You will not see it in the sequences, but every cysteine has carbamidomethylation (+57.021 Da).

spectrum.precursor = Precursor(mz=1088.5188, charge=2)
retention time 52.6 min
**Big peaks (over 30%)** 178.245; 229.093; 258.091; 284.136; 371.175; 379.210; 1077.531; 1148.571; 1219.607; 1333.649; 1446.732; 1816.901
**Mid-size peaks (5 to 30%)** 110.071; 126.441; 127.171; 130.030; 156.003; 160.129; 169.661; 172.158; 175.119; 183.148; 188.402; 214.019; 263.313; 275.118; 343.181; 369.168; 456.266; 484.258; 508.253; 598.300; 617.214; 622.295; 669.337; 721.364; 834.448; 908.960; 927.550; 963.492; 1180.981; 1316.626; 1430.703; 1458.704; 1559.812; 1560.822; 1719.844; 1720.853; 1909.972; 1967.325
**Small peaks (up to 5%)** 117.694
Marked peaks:
175.119	y1
379.210	y3
508.253	y4
622.295	y5
721.364	y6
834.448	y7
963.492	y8
1077.531	y9
1148.571	y10
1219.607	y11
1333.649	y12
1446.732	y13
1559.812	y14
1719.844	y15
1816.901	y16
908.960	y16²⁺
229.093	b3
617.214	b6
1316.626	y12-NH3
258.091	internal PC
371.175	internal PCI
484.258	internal PCIL
598.300	internal PCILN
669.337	internal PCILNA
1560.822	y14 iso1
1720.853	y15 iso1
What it could be: {"GGNMPCILNAANEIVNEGFR": 0.99}
Modified residues: only the fixed ones
Formula: C91H146N28O30S2
Precursor error: +1.4 ppm
Explained intensity: 79%
Protein match: 1-deoxy-D-xylulose 5-phosphate reductoisomerase (dxr, A0A2G8IAV9)
Position in protein: 317-336
Observed mass: 2175.023 Da
Order not fixed by the main ion series: G1-N3, G18-F19

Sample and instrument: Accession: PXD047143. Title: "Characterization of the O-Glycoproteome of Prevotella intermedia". The sample material stems from Prevotella intermedia ATCC 25611 = DSM 20706. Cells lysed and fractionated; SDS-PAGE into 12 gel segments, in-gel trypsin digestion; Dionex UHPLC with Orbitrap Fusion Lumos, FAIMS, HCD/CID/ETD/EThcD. Conditions of this sample: strain: ATCC 25611. Proteins were digested with trypsin. Measured on Orbitrap Fusion Lumos.